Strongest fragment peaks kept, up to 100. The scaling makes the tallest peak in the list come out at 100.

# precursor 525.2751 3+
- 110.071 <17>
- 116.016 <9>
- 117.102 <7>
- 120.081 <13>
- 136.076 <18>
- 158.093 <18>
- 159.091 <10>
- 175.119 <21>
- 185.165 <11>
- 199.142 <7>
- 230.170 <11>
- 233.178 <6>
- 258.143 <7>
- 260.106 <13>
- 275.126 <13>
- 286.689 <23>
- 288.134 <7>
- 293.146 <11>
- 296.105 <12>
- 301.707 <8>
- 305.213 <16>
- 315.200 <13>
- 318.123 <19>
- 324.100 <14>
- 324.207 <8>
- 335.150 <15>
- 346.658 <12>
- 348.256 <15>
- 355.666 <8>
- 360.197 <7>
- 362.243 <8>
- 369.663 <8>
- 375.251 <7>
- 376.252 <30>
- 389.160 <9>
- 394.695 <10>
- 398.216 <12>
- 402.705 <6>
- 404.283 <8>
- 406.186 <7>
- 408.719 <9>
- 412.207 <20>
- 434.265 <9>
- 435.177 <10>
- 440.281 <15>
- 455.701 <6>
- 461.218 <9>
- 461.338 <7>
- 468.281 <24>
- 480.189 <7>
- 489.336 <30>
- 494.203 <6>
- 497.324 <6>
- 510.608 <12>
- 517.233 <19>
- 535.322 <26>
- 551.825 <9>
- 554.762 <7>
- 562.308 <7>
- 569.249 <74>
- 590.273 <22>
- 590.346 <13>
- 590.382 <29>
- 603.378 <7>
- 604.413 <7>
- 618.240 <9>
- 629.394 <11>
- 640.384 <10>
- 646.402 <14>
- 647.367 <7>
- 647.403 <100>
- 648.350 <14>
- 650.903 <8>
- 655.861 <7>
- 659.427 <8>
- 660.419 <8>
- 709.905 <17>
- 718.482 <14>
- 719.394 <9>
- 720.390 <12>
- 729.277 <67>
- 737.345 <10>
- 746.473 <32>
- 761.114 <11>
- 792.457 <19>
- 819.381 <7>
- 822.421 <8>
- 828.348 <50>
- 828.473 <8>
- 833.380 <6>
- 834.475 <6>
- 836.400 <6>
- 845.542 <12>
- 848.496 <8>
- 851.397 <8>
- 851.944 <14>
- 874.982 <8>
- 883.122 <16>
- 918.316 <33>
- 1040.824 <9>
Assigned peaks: 175.119 [y1 +R]; 335.150 [y2 +C(+57.02)]; 406.186 [y3 +A]; 569.249 [y4 +Y]; 729.277 [y5 +C(+57.02)]; 828.348 [y6 +V]; 376.252 [b1 +(+304.21)-A]; 489.336 [b2 +I]; 590.382 [b3 +T]; 647.403 [b4 +G]; 746.473 [b5 +V]; 845.542 [b6 +V]; 158.093 [y1-17]; 318.123 [y2-17]; 389.160 [y3-17]; 455.701 [y7-17(2+)]; 629.394 [b4-18]; 348.256 [a1]; 461.338 [a2]; 718.482 [a5]; 258.143 [TGV internal]; 494.203 [VC(+57.02)YA internal]; 136.076 [immonium Y]; 305.213 [intact tag]
Possible peptides:
  (+304.21)-AITGVVC(+57.02)YAC(+57.02)R (very high, 99%)
Modifications: a TMTpro tag on the N-terminus, carbamidomethylation on C7 and carbamidomethylation on C10 | Formula: C61[13C]7H113N17[15N]2O19S2 | Intensity explained: 42% | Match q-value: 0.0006 | Protein: Serine/threonine-protein kinase TBK1 (TBK1, Q9UHD2) | Measured neutral mass: 1572.803 Da | Stretches of unproven order: none

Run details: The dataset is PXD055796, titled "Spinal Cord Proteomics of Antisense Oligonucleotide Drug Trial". Source species: Homo sapiens. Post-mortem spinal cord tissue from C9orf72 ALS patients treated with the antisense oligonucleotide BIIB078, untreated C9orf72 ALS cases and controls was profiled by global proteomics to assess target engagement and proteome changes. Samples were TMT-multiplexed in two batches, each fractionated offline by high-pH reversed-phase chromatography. Conditions of this sample: run type: fraction series; material: spinal cord tissue; extract: high-pH reversed-phase peptide fraction; fraction: 05. The digest was prepared with trypsin. Run on Orbitrap Astral, fragmented with HCD.